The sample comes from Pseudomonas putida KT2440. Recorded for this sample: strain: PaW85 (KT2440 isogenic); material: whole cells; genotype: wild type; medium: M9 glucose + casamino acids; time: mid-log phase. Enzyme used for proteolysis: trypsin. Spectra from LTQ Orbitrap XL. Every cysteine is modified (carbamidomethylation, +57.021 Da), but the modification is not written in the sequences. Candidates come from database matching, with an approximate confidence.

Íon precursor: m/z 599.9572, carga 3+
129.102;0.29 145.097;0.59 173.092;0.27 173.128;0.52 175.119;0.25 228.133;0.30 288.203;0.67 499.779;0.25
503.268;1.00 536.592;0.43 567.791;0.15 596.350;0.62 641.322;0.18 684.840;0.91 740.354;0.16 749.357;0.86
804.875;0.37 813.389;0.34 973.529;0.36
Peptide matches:
1. TAQESFEPEAFMVRR (almost certain)
Chemical formula: C78H120N22O25S; Monoisotopic mass: 1796.8516 Da; Share of listed intensity explained: 60%; Bonds covered: 7 of 14; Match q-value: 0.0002; Observed mass: 1796.850 Da; Residues whose order the peaks leave open: T1-A2, P8-R14
Peak annotations: 503.27 is y_8 2+, 684.84 is y_11 2+, 749.36 is y_12 2+, 145.10 is a_2, 804.88 is y_13-NH3 2+, 813.39 is y_13 2+, 173.09 is b_2, 175.12 is y_1, 641.32 is y_10 2+, 740.35 is y_12-H2O 2+, 567.79 is y_9 2+